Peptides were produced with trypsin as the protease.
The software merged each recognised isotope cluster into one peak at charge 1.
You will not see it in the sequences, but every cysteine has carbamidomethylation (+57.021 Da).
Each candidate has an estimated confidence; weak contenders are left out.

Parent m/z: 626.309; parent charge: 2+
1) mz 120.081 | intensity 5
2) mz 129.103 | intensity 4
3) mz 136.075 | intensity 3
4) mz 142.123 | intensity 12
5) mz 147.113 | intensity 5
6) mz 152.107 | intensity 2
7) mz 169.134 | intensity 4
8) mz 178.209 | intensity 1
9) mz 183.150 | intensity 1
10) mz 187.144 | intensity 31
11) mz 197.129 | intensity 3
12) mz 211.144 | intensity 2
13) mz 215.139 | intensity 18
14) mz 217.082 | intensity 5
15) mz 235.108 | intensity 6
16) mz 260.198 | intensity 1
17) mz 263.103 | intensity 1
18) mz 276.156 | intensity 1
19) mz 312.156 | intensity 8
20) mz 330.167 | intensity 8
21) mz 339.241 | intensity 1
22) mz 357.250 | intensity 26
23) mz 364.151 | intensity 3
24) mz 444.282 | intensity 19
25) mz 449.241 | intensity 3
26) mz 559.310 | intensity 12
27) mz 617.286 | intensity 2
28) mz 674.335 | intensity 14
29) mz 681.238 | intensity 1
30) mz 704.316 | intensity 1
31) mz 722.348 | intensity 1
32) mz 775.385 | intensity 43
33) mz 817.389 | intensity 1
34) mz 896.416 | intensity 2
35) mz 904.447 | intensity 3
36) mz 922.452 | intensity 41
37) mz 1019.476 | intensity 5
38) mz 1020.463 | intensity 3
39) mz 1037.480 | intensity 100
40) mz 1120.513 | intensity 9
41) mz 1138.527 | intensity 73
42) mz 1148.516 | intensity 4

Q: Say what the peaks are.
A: 147.113 y1, 260.198 y2, 357.250 y3, 444.282 y4, 559.310 y5, 674.335 y6, 775.385 y7, 922.452 y8, 1037.480 y9, 1138.527 y10, 215.139 b2, 330.167 b3, 129.103 y1-H2O, 339.241 y3-H2O, 904.447 y8-H2O, 1019.476 y9-H2O, 1020.463 y9-NH3, 1120.513 y10-H2O, 197.129 b2-H2O, 312.156 b3-H2O, 187.144 a2, 183.150 int PL-CO, 211.144 int PL, 217.082 int TD, 235.108 int DF-CO, 263.103 int DF, 364.151 int TDF, 120.081 F immonium

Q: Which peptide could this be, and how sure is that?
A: ITDFTDDSPLK (almost certain)

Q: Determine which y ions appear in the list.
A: y1, y2, y3, y4, y5, y6, y7, y8, y9 and y10.